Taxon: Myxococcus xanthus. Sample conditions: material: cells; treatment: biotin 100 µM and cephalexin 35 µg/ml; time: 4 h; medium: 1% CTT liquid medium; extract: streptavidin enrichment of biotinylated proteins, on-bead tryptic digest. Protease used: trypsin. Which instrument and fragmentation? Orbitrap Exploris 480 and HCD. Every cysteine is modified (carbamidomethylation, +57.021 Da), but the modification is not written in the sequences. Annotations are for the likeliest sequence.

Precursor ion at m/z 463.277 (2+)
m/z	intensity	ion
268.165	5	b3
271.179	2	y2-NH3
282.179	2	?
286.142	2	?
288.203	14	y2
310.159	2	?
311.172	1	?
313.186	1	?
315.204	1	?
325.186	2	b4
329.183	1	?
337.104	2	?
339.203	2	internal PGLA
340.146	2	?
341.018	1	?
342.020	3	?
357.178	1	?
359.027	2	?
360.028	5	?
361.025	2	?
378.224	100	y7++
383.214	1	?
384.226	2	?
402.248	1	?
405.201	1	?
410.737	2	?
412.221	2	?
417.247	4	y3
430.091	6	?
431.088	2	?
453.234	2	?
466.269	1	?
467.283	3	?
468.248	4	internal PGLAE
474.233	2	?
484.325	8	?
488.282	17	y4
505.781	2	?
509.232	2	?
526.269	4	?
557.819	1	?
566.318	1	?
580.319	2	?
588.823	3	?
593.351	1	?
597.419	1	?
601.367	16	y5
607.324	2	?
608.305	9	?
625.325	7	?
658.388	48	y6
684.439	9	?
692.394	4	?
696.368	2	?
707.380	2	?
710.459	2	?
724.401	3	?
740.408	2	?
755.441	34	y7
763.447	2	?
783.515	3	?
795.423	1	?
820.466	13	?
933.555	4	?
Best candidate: GIPGLAELR [very strong, 99%]
Calculated monoisotopic mass: 924.5393 Da | Intensity explained: 63% | Protein match: Non-haem dioxygenase N-terminal domain-containing protein (MXAN_7307, Q1CW03) | Position in protein: 142-150 | Organism: Myxococcus xanthus | Precursor neutral mass: 924.539 Da